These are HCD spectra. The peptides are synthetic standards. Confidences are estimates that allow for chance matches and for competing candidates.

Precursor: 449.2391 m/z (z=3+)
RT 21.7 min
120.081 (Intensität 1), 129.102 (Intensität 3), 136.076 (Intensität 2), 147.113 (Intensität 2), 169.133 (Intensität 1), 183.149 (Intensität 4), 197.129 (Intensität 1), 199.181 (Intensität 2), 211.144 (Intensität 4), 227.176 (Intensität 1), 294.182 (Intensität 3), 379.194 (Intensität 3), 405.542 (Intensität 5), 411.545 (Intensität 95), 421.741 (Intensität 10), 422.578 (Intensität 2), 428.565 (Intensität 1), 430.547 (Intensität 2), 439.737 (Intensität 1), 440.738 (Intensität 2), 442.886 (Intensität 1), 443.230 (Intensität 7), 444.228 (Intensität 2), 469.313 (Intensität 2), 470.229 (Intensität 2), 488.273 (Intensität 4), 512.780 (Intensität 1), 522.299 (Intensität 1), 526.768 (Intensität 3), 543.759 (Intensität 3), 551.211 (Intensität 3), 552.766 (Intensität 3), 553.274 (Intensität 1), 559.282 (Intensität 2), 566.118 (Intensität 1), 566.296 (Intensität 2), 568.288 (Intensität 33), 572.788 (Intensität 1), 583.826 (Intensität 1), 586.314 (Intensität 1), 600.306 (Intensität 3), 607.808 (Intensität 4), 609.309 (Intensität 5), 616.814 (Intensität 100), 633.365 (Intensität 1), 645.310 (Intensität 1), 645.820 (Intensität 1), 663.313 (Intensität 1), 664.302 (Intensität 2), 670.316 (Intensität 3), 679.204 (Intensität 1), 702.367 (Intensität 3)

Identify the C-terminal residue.
Residue: lysine (K).

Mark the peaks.
y1 = 147.113 | y2 = 294.182 | y8 2+ = 488.273 | y9 2+ = 568.288 | y9 3+ = 379.194 | y10 2+ = 616.814 | y10 3+ = 411.545 | b2 = 211.144 | b9 2+ = 526.768 | b10 2+ = 600.306 | y1-H2O = 129.102 | y9-H2O 2+ = 559.282 | y10-H2O 2+ = 607.808 | a2 = 183.149 | F immonium = 120.081

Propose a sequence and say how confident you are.
LPC(+57.02)SSRITHFK, 99%